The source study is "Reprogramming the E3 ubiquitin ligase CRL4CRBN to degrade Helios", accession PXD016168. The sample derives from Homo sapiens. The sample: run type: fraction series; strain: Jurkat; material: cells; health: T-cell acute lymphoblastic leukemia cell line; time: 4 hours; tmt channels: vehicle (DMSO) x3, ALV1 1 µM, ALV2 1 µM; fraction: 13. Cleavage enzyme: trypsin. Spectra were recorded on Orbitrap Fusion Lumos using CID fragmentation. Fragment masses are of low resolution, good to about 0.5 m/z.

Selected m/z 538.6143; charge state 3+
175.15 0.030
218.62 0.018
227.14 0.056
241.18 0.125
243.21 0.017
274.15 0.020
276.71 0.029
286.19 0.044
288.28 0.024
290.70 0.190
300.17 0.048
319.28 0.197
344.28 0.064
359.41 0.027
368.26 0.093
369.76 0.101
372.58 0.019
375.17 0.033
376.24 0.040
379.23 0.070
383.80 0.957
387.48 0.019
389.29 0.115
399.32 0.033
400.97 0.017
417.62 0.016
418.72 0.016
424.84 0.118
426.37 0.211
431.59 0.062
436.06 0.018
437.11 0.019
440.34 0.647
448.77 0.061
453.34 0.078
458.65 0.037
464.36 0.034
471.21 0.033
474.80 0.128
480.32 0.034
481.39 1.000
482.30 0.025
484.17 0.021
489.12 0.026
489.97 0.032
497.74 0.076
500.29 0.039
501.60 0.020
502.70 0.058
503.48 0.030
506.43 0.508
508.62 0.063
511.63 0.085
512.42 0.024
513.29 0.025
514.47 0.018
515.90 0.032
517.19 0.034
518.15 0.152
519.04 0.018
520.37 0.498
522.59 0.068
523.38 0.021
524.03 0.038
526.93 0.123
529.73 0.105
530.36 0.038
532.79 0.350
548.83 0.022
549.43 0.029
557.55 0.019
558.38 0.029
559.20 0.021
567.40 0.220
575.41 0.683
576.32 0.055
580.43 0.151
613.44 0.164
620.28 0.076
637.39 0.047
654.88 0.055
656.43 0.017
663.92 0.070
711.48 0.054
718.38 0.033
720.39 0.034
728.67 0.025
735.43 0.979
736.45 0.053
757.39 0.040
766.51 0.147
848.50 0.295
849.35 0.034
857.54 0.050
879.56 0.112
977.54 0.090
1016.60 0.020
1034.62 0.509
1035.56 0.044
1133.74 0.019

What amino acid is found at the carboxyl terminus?
Arginine, written R.

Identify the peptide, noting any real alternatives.
[+229.1629]-NHVGELC[+57.0215]GETLR
Est. probability: 99%

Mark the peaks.
y1 at 175.15 | b2^2 at 241.18 | y2 at 288.28 | b3^2 at 290.70 | b4^2 at 319.28 | b1 at 344.28 | y6^2 at 368.26 | b5^2 at 383.80 | y3 at 389.29 | y7^2 at 424.84 | b6^2 at 440.34 | a2 at 453.34 | b2-NH3 at 464.36 | b2 at 481.39 | b2 isotope at 482.30 | b7-H2O^2 at 511.63 | y9^2 at 518.15 | b7^2 at 520.37 | parent-H2O^3 at 532.79 | b8^2 at 548.83 | y10^2 at 567.40 | y5 at 575.41 | y5 isotope at 576.32 | b3 at 580.43 | b9^2 at 613.44 | b4 at 637.39 | b10^2 at 663.92 | y6 at 735.43 | y6 isotope at 736.45 | b5 at 766.51 | y7 at 848.50 | y7 isotope at 849.35 | b6 at 879.56 | y8 at 977.54 | y9-H2O at 1016.60 | y9 at 1034.62 | y9 isotope at 1035.56 | y10 at 1133.74

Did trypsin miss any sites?
No.